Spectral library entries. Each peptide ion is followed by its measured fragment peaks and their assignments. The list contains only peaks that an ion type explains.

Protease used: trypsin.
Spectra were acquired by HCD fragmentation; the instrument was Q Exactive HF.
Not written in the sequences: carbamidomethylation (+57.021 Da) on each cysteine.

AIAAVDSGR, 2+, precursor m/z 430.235
112.087 2 immonium R-NH3
115.087 7 internal AA-CO
143.082 7 internal AA
143.118 2 internal AV-CO
157.134 100 a2
158.092 5 y1-NH3
171.113 2 internal AV
175.119 7 y1
185.128 45 b2
215.115 2 y2-NH3
232.139 2 y2
242.150 2 internal AAV
256.165 14 b3
267.136 2 y5++
299.209 2 a4
302.145 4 y3-NH3
319.172 33 y3
327.203 2 b4
417.173 3 y4-NH3
434.199 16 y4
516.236 1 y5-NH3
533.268 17 y5
604.304 22 y6
675.342 73 y7
Confidence: firm

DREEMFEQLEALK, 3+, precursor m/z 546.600
101.071 9 immonium Q
102.055 20 immonium E
104.053 18 immonium M
120.081 100 immonium F
129.102 13 y1-H2O
130.087 11 y1-NH3
147.113 16 y1
185.129 3 internal AL
201.087 4 internal EA
243.134 6 internal LE
249.124 4 internal FE-CO
255.109 5 b2-NH3
260.197 7 y2
277.118 5 internal FE
314.172 9 internal LEA
331.233 13 y3
342.208 4 y6-H2O++
384.152 2 b3-NH3
442.268 2 y4-H2O
460.279 10 y4
502.227 6 a4
513.193 3 b4-NH3
530.219 39 b4
573.360 13 y5
633.264 8 a5
661.261 41 b5
683.401 3 y6-H2O
684.393 12 y6-NH3
701.416 14 y6
780.336 10 a6
808.329 18 b6
812.444 3 y7-H2O
830.458 13 y7
937.366 8 b7
977.526 3 y8
1065.439 4 b8
Confidence: firm

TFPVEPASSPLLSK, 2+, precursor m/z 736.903
120.081 11 immonium F
129.103 8 y1-H2O
147.113 8 y1
169.133 77 internal PV-CO
197.129 81 internal PV
201.123 4 internal LS
221.128 62 a2
229.118 6 internal VE
234.144 12 y2
249.124 17 b2
298.176 6 internal SPL
326.170 54 internal PVE
347.228 5 y3
450.262 9 y9++
557.365 23 y5
574.284 4 b5
612.844 23 y12++
644.393 9 y6
731.427 10 y7
899.518 100 y9
1010.541 8 y10-H2O
1028.559 26 y10
1127.629 7 y11
1224.685 21 y12
Confidence: firm

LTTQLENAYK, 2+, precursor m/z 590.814
101.071 28 immonium Q
129.102 28 y1-H2O
130.087 34 y1-NH3
136.076 41 immonium Y
147.113 56 y1
187.144 100 a2
197.129 38 b2-H2O
212.103 23 internal TQ-H2O
215.139 61 b2
230.113 48 internal TQ
297.120 8 internal ENA-H2O
298.176 19 b3-H2O
310.176 32 y2
315.129 10 internal ENA
343.198 9 internal TQL
357.175 10 internal LEN
381.214 15 y3
424.218 11 y7-H2O++
428.211 9 internal LENA
495.259 29 y4
624.300 42 y5
737.382 91 y6
848.416 26 y7-NH3
865.439 30 y7
949.465 9 y8-NH3
966.489 70 y8
1067.536 37 y9
Confidence: firm

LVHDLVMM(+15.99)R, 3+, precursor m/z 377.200
104.053 22 immonium M
110.072 54 immonium H
112.087 5 immonium R-NH3
158.092 9 y1-NH3
175.119 36 y1
185.165 11 a2
227.103 6 y3++
233.127 14 b4++
258.156 28 y2-CH4SO
322.154 19 y2
350.219 10 b3
352.162 14 internal VHD
366.177 12 internal HDL
389.197 100 y3-CH4SO
427.221 8 y7-CH4SO++
437.248 5 a4
453.195 48 y3
459.222 7 y7++
465.245 64 b4
488.266 16 y4-CH4SO
550.334 11 a5
552.264 6 y4
578.330 20 b5
601.351 5 y5-CH4SO
716.375 11 y6-CH4SO
780.371 5 y6
Confidence: good
Competing matches: LVHDLVM(+15.99)MR (speculative)

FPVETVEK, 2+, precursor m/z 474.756
102.056 7 immonium E
120.081 100 immonium F
129.103 14 y1-H2O
130.087 12 y1-NH3
147.113 18 y1
169.134 33 internal PV-CO
173.129 2 internal TV-CO
197.129 17 internal PV
201.124 6 internal TV
217.134 18 a2
229.119 5 internal VE
231.097 1 internal ET
245.128 9 b2
258.145 9 y2-H2O
276.156 13 y2
312.155 8 internal VET-H2O
326.171 11 internal PVE
330.165 7 internal VET
344.194 1 b3
375.224 7 y3
392.214 1 y7-H2O++
401.221 83 y7++
427.219 7 internal PVET
429.232 1 internal VETV
459.211 1 internal ETVE
526.287 3 internal PVETV
556.274 2 b5-H2O
587.305 7 y5-H2O
605.314 29 y5
704.382 38 y6
801.435 22 y7
Confidence: firm